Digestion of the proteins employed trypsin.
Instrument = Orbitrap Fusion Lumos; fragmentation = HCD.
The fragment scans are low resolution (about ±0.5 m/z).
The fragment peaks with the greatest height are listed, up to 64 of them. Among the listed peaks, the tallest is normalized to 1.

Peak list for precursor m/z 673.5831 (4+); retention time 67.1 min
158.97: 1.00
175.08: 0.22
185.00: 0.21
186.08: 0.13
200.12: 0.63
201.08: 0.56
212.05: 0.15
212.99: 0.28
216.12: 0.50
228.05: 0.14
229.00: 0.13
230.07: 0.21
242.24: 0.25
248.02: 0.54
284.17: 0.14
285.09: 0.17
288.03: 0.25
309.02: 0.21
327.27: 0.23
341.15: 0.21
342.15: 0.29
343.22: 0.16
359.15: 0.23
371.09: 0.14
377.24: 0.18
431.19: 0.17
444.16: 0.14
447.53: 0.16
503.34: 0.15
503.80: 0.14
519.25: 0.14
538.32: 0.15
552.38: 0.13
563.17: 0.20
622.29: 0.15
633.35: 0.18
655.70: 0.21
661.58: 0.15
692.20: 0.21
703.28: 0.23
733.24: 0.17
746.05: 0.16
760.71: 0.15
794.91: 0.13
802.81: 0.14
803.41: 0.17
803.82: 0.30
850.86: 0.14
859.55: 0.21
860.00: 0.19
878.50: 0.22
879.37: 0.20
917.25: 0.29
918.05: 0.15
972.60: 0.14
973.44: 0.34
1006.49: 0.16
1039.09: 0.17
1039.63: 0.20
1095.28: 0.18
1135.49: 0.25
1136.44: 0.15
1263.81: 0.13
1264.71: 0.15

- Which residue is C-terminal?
  Lysine, K.

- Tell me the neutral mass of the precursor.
  From (m/z − 1.00728) × 4 we get 2690.303 Da.

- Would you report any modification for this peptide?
  No, none.

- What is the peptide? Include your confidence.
  SAETNIDQDINNLKEKWESVETK - 0.99

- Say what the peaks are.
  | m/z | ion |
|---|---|
| 248.02 | y2 +TK |
| 377.24 | y3 +E |
| 563.17 | y5 +SV |
| 692.20 | y6 +E |
| 878.50 | y7 +W |
| 1006.49 | y8 +K |
| 503.80 | y8²⁺ |
| 1135.49 | y9 +E |
| 746.05 | y12²⁺ +NLK |
| 802.81 | y13²⁺ +N |
| 859.55 | y14²⁺ +I |
| 917.25 | y15²⁺ +D |
| 1095.28 | y18²⁺ +IDQ |
| 288.03 | b3 +SAE |
| 230.07 | y2-H2O |
| 359.15 | y3-H2O |
| 371.09 | b4-H2O |
| 703.28 | a7 |
| 1136.44 | y9 iso1 |

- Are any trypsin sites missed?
  The peptide has 2, after K14 and K16.

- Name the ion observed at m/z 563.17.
  That peak, m/z 563.17, is y5: the last 5 residues (SVETK), charge 1+.

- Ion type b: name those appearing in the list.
  b3.